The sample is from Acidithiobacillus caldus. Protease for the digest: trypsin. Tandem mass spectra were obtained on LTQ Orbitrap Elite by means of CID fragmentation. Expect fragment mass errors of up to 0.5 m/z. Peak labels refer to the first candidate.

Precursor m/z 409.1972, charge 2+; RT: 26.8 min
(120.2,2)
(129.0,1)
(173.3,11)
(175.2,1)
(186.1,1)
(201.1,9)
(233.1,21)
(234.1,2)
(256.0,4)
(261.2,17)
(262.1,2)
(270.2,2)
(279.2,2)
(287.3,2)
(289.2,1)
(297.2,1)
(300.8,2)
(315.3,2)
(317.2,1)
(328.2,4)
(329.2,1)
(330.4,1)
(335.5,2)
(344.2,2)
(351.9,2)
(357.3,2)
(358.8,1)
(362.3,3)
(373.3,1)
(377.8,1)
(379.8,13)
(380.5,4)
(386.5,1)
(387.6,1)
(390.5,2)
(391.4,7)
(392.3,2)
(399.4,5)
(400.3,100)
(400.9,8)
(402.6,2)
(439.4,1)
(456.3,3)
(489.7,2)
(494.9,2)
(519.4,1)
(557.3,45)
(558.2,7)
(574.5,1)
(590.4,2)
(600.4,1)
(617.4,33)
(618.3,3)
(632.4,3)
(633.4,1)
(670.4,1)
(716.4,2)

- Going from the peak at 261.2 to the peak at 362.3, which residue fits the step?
  A gap of 101.1 fits threonine (T), residue mass 101.0.

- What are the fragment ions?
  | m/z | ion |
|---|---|
| 328.2 | y3 |
| 456.3 | y4 |
| 557.3 | y5 |
| 261.2 | b2 |
| 362.3 | b3 |
| 270.2 | y5-18^2 |
| 233.1 | a2 |
| 400.3 | precursor-18^2 |
| 558.2 | y5 iso1 |

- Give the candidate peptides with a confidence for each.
  1) FLTQGDH [0.85]

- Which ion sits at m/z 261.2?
  That peak, m/z 261.2, is b2: the first 2 residues (FL), charge 1+.

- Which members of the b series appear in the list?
  b2 and b3.

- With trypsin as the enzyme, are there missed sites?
  Missed cleavages: none.